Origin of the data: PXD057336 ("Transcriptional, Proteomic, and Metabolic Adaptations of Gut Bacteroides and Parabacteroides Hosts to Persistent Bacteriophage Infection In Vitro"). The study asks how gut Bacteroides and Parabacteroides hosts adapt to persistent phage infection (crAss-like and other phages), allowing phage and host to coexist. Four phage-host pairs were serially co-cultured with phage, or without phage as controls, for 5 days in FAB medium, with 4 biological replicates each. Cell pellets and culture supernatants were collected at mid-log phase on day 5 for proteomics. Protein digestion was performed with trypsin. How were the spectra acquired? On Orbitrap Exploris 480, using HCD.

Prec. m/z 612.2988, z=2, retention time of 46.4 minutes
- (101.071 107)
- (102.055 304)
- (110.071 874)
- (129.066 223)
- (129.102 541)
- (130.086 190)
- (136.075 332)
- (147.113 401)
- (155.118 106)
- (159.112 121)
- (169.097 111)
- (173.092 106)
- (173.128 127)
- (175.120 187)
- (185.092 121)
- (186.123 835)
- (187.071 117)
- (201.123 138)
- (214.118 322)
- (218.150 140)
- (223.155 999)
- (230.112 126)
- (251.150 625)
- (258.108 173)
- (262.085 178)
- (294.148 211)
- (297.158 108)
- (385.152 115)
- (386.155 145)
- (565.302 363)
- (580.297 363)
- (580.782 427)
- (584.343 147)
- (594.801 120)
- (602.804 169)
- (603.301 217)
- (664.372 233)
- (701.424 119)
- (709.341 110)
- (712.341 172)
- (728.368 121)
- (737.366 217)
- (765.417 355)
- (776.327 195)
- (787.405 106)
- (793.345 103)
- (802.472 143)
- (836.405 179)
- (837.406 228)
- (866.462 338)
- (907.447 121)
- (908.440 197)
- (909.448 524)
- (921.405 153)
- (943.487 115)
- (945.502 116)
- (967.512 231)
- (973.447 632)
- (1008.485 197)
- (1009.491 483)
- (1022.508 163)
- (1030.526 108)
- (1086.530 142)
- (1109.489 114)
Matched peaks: y1 +K 147.113 | y2 +A 218.150 | y8 973.447 | y9 +I 1086.530 | b2 +HI 251.150 | b6 728.368 | y1-H2O 129.102 | y1-NH3 130.086 | y2-NH3 201.123 | y8-CH4SO 909.448 | a2 223.155 | precursor-CH4SO++ 580.297 | imm H 110.071 | imm Y 136.075
Peptide call: HITVNYM[+15.9949]MAK - 0.60; alternatively HITVNYMM[+15.9949]AK - 0.40
Localization is not certain.
Likely interfering peptide: AGETTTVTAVM[+15.9949]K, 2+, precursor 612.81. Ions: b2 129.066 | b3 258.108 | y2 294.148 | y5 565.302 | y6 664.372 | y7 765.417 | y8 866.462 | y9 967.512